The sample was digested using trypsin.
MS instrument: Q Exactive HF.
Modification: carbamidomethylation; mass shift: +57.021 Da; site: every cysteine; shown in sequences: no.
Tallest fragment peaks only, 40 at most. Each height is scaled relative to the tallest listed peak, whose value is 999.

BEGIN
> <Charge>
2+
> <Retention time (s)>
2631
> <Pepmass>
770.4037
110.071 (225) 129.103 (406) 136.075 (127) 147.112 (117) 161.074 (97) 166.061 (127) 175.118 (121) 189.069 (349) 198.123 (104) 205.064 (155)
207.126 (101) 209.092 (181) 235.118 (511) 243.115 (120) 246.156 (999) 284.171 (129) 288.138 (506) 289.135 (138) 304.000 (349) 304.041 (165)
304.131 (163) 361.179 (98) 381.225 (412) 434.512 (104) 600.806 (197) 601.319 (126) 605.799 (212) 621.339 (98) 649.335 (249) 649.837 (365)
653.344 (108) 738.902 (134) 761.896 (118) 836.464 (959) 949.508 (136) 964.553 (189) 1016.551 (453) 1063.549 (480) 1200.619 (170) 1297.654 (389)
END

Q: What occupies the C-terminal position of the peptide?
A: Arginine, symbol R.

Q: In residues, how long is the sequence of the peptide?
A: Residues: 13.

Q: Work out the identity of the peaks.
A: 175.118: y1 +R, 246.156: y2 +A, 361.179: y3 +D, 621.339: y5 +FI, 949.508: y8 +NTL, 1063.549: y9 +N, 1200.619: y10 +H, 600.806: y10++, 1297.654: y11 +P, 649.335: y11++, 761.896: precursor-NH3++, 110.071: Imm-H, 649.837: y11++ isotope

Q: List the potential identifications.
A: NKPHNNTLFIDAR
Confidence: near certain, 99%

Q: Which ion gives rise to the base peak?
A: What appears at m/z 246.156 is y2, namely the last 2 residues (AR), charge 1+.

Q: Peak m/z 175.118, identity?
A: m/z 175.118: y1, the last residue (R), charge 1+.